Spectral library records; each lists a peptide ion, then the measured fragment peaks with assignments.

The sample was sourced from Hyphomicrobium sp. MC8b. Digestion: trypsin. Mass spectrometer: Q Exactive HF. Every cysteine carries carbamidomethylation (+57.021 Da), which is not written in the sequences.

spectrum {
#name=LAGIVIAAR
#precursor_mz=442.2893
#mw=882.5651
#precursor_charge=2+
Ion m/z, Relative intensity, label
70.066, 29, 
72.081, 13, imm(V)
84.081, 6, 
86.097, 100, imm(L/I)
110.072, 10, 
112.087, 2, imm(R-17)
115.087, 4, 
120.081, 4, 
129.102, 5, 
136.076, 2, 
143.118, 13, GI-28 internal
157.134, 32, a2
158.092, 7, y1-17
169.097, 2, 
169.133, 6, 
171.112, 2, GI internal
173.128, 4, 
175.119, 20, y1
185.129, 32, b2
185.165, 5, IV-28 internal
197.128, 2, 
212.940, 4, 
213.160, 2, IV internal
229.130, 2, y2-17
242.150, 17, b3
270.180, 5, GIV internal
284.197, 2, VIA internal
300.168, 4, y3-17
314.681, 5, 
317.193, 5, y3
327.238, 5, 
430.277, 9, y4
432.235, 6, 
529.347, 22, y5
531.304, 4, 
628.353, 7, 
642.425, 2, y6
699.458, 17, y7
700.452, 2, 
770.480, 6, 
}
P(correct): 99%

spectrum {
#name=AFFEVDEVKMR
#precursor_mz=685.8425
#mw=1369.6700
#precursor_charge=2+
Ion m/z, Relative intensity, label
102.055, 4, imm(E)
110.072, 17, 
120.081, 100, imm(F)
129.102, 29, 
130.086, 4, 
136.076, 19, 
143.118, 14, 
147.113, 8, 
171.113, 4, 
173.128, 12, 
175.119, 26, y1
178.053, 11, 
185.165, 10, 
191.117, 42, a2
201.123, 7, 
203.066, 4, 
212.669, 9, 
213.159, 15, 
219.113, 27, b2
249.124, 15, FE-28 internal
267.149, 6, 
277.118, 22, FE internal
306.158, 4, y2
312.227, 4, 
316.150, 9, 
359.027, 8, 
360.029, 8, 
434.254, 9, y3
533.319, 10, y4
550.774, 3, 
662.363, 21, y5
728.403, 11, 
775.390, 4, 
777.394, 32, y6
859.438, 4, y7-17
876.455, 33, y7
987.494, 7, y8-18
1005.505, 28, y8
1100.534, 10, 
1152.579, 25, y9
}
P(correct): 99%